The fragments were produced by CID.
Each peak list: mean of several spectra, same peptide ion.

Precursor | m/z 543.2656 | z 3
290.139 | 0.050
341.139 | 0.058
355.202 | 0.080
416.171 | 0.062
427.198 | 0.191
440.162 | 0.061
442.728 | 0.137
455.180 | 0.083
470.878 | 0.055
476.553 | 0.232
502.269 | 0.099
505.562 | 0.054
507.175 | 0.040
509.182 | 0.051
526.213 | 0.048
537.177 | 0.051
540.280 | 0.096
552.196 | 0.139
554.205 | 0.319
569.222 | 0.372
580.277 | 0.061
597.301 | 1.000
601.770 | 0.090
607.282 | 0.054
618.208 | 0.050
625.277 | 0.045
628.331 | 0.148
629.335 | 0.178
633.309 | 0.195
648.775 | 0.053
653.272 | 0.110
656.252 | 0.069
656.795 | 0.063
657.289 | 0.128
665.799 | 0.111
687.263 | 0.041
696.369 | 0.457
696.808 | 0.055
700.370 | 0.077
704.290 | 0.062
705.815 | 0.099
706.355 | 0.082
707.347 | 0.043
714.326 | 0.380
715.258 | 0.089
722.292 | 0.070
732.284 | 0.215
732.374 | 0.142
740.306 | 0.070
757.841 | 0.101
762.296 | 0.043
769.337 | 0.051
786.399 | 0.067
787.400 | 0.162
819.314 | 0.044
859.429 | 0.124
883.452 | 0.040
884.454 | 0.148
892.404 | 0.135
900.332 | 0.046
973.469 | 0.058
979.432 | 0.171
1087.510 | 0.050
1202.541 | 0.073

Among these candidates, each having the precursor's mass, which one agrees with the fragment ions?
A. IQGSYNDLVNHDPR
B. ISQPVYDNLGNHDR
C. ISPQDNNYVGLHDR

Candidate C, ISPQDNNYVGLHDR. The matched b and y ions number 2 for A, 7 for B and 14 for C.

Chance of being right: 99%
Peak annotations:
ion	m/z
y2	290.14
y3	427.20
y4	540.28
y5	597.30
y6	696.37
y7	859.43
y8	973.47
y9	1087.51
y10	1202.54
y10^2	601.77
y11^2	665.80
y12^2	714.33
y12^3	476.55
y13^2	757.84
y13^3	505.56
b7	769.34
y5-NH3	580.28
y11-H2O^2	656.80
y11-NH3^2	657.29
y12-NH3^2	705.82
internal PQD	341.14
internal PQDN	455.18
internal DNNY	507.18
internal PQDNN	569.22
internal PQDNNY	732.28